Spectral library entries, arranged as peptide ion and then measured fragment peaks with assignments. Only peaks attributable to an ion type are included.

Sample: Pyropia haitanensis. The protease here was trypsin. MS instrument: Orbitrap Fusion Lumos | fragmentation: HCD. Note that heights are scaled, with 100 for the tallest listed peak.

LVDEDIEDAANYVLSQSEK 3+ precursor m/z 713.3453
mz[185.165]=30 (a2)
mz[186.088]=4 (AN internal)
mz[201.124]=4 (LS internal)
mz[213.160]=13 (b2)
mz[216.098]=3 (SQ internal)
mz[245.077]=10 (DE internal)
mz[250.119]=7 (NY-CO internal)
mz[276.155]=3 (y2)
mz[278.114]=3 (NY internal)
mz[328.188]=6 (b3)
mz[358.163]=4 (EDI internal)
mz[360.106]=17 (DED internal)
mz[363.189]=16 (y3)
mz[377.186]=3 (NYV internal)
mz[457.228]=4 (b4)
mz[459.176]=3 (VDED internal)
mz[474.222]=8 (y4-NH3)
mz[491.249]=9 (y4)
mz[554.250]=3 (b5-H2O)
mz[560.268]=3 (y5-H2O)
mz[572.259]=17 (b5)
mz[578.281]=53 (y5)
mz[667.331]=3 (b6-H2O)
mz[673.346]=5 (y6-H2O)
mz[674.340]=4 (y6-NH3)
mz[685.343]=12 (b6)
mz[691.365]=100 (y6)
mz[790.432]=59 (y7)
mz[814.386]=7 (b7)
mz[929.412]=21 (b8)
mz[953.496]=25 (y8)
mz[982.435]=3 (b9-H2O)
mz[1000.450]=12 (b9)
mz[1050.507]=6 (y9-NH3)
mz[1067.539]=20 (y9)
mz[1071.486]=9 (b10)
mz[1121.548]=4 (y10-NH3)
mz[1185.529]=9 (b11)
mz[1209.608]=3 (y11)
mz[1324.640]=4 (y12)
mz[1348.590]=6 (b12)
mz[1453.677]=4 (y13)
Conf.: high

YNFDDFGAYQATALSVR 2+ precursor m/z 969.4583
mz[175.119]=23 (y1)
mz[234.125]=5 (NF-CO internal)
mz[235.109]=6 (AY internal)
mz[250.119]=8 (a2)
mz[261.087]=10 (b2-NH3)
mz[262.120]=5 (NF internal)
mz[278.115]=34 (b2)
mz[320.127]=4 (DFG internal)
mz[361.223]=12 (y3)
mz[378.132]=13 (FDD internal)
mz[474.309]=7 (y4)
mz[545.342]=15 (y5)
mz[646.395]=16 (y6)
mz[717.428]=31 (y7)
mz[828.453]=8 (y8-NH3)
mz[845.489]=40 (y8)
mz[960.463]=19 (precursor-H2O 2+)
mz[1008.551]=67 (y9)
mz[1079.592]=32 (y10)
mz[1136.611]=100 (y11)
mz[1283.677]=55 (y12)
mz[1398.695]=35 (y13)
mz[1513.737]=40 (y14)
Conf.: high

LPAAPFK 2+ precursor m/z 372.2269
mz[84.080]=11 (K-NH3 immonium)
mz[86.096]=56 (L/I immonium)
mz[120.080]=14 (F immonium)
mz[129.102]=39 (y1-H2O)
mz[130.086]=27 (y1-NH3)
mz[147.112]=52 (y1)
mz[183.149]=9 (a2)
mz[240.134]=29 (PAA internal)
mz[276.171]=5 (y2-H2O)
mz[294.181]=32 (y2)
mz[315.685]=48 (y6 2+)
mz[391.234]=100 (y3)
mz[444.261]=4 (y4-H2O)
mz[462.271]=36 (y4)
mz[484.258]=6 (PAAPF internal)
mz[533.308]=48 (y5)
mz[630.360]=24 (y6)
Conf.: high

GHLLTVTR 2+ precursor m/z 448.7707
mz[110.071]=18 (H immonium)
mz[158.094]=5 (y1-NH3)
mz[167.092]=23 (a2)
mz[175.119]=17 (y1)
mz[195.087]=100 (b2)
mz[259.140]=7 (y2-NH3)
mz[276.168]=5 (y2)
mz[290.165]=6 (b3-H2O)
mz[308.172]=27 (b3)
mz[476.285]=25 (y4)
mz[589.373]=51 (y5)
mz[702.455]=82 (y6)
Conf.: high

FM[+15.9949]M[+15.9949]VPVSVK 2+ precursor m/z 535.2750
mz[120.080]=45 (F immonium)
mz[129.102]=20 (y1-H2O)
mz[130.084]=15 (y1-NH3)
mz[147.111]=26 (y1)
mz[231.114]=13 (b2-CH4SO)
mz[246.181]=9 (y2)
mz[284.158]=9 (PVS internal)
mz[295.107]=31 (b2)
mz[333.212]=24 (y3)
mz[442.146]=22 (b3)
mz[461.747]=20 (y8 2+)
mz[503.276]=41 (precursor-CH4SO 2+)
mz[529.334]=100 (y5)
mz[541.214]=13 (b4)
mz[628.398]=26 (y6)
mz[711.437]=37 (y7-CH4SO)
mz[775.436]=53 (y7)
Conf.: high

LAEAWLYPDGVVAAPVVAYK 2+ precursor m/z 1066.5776
mz[159.091]=12 (W immonium)
mz[185.127]=12 (b2)
mz[201.085]=7 (AE internal)
mz[258.123]=18 (AW internal)
mz[272.123]=13 (AEA internal)
mz[272.178]=7 (WL-CO internal)
mz[296.197]=9 (PVV internal)
mz[300.171]=13 (WL internal)
mz[310.177]=6 (y2)
mz[314.170]=17 (b3)
mz[367.232]=15 (APVV internal)
mz[371.207]=18 (AWL internal)
mz[381.212]=14 (y3)
mz[385.208]=19 (b4)
mz[387.169]=11 (EAW internal)
mz[458.206]=9 (AEAW internal)
mz[468.244]=11 (PDGVV internal)
mz[480.280]=11 (y4)
mz[500.252]=10 (EAWL internal)
mz[530.294]=8 (PVVAY internal)
mz[539.284]=16 (PDGVVA internal)
mz[543.294]=16 (a5)
mz[571.289]=24 (b5)
mz[656.372]=6 (a6)
mz[676.404]=84 (y6)
mz[684.373]=17 (b6)
mz[747.443]=27 (y7)
mz[818.481]=22 (y8)
mz[847.431]=8 (b7)
mz[917.549]=16 (y9)
mz[1073.634]=13 (y11)
mz[1188.650]=7 (y12)
mz[1285.715]=100 (y13)
mz[1448.786]=35 (y14)
mz[1561.866]=11 (y15)
Conf.: high